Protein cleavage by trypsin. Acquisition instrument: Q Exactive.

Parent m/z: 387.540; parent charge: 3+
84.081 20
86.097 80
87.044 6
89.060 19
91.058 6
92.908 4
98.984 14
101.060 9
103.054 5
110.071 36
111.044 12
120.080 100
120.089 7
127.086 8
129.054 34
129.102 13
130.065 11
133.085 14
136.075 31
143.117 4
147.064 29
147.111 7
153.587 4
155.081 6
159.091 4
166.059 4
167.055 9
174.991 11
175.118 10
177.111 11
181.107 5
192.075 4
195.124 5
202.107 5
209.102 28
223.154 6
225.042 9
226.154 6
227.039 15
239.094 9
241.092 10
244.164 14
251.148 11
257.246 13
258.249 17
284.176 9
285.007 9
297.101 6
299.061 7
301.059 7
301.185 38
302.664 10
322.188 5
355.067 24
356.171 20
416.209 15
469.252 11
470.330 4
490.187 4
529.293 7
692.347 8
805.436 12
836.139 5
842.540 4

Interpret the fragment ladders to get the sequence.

The uncharged mass of the precursor at m/z 387.540 (3+) is 1159.598 Da.

The y series is read from the C-terminus and starts from water plus a proton (19.018):
y1 147.111: +128.093 = K
y2 244.164: +97.053 = P
y3 301.185: +57.021 = G
y4 416.209: +115.024 = D
y5 529.293: +113.084 = L/I
y7 805.436: +276.143 = a gap, perhaps L/I + Y
Taking the last y ion from MH+ leaves 355.17 = an open gap

b series, reading in from the N-terminus, initial value a proton (1.007):
b? 356.171: +355.164 = an open gap
b? 469.252: +113.081 = L/I

b 469.252 plus y 529.293 differs from the neutral mass plus two protons by 163.07 = Y

Putting the steps together: (355.164 Da)LYLDGPK. This is not a full sequence. L is written for L/I.

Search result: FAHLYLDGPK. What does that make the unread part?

FAH weighs 355.164, for the gap of 355.164.
Calculated mass 1159.603 Da; observed 1159.598 Da.

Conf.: 99%
What each peak is:
* 84.081 = immonium K-NH3
* 86.097 = immonium L/I
* 110.071 = immonium H
* 120.080 = immonium F
* 127.086 = int(GP-CO)
* 129.102 = y1-H2O
* 136.075 = immonium Y
* 147.111 = y1
* 155.081 = int(GP)
* 181.107 = int(AH-CO)
* 209.102 = int(AH)
* 223.154 = int(HL-CO)
* 226.154 = y2-H2O
* 244.164 = y2
* 251.148 = int(HL)
* 301.185 = y3
* 356.171 = b3
* 416.209 = y4
* 469.252 = b4
* 529.293 = y5
* 805.436 = y7